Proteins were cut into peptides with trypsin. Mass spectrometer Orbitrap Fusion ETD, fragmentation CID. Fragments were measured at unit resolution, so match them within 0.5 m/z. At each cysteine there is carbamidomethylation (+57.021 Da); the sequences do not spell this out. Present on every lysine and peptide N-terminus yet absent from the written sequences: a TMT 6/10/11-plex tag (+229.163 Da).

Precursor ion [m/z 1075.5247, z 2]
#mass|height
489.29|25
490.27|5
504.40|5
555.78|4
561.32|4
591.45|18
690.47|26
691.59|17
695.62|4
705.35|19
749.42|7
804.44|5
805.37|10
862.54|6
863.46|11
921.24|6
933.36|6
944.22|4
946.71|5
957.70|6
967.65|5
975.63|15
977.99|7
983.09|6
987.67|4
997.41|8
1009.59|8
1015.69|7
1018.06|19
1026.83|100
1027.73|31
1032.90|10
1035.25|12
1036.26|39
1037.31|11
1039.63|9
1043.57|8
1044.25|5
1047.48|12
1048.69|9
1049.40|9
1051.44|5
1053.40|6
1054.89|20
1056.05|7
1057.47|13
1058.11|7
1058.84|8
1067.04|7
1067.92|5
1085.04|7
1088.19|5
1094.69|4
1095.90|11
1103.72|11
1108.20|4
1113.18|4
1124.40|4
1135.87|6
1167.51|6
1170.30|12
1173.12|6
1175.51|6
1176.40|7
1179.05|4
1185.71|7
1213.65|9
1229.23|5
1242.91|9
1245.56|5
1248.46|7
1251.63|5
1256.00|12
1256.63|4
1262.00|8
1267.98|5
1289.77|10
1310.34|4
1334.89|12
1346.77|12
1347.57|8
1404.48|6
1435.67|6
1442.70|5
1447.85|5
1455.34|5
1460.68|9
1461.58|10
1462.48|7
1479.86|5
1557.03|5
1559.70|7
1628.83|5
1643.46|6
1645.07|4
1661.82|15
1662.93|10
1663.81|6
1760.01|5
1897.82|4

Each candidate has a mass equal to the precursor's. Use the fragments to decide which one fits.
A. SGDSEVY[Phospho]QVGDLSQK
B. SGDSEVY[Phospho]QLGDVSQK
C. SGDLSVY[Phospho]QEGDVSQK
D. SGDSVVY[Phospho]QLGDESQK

It is B, SGDSEVY[Phospho]QLGDVSQK. The matched b and y ions number 12 for A, 16 for B, 10 for C and 5 for D.

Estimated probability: 99%
What each peak is: 690.47 is y4, 489.29 is b3, 705.35 is b5, 591.45 is y3, 1661.82 is y12, 975.63 is y7, 1346.77 is y9, 1047.48 is b7, 1103.72 is y8, 1662.93 is y12 13C, 1461.58 is b11 13C, 805.37 is y5, 1460.68 is b11, 1559.70 is b12, 862.54 is y6, 957.70 is y7-18, 1175.51 is b8, 490.27 is b3 13C, 1442.70 is b11-18, 504.40 is y2, 804.44 is b6, 1628.83 is b13-18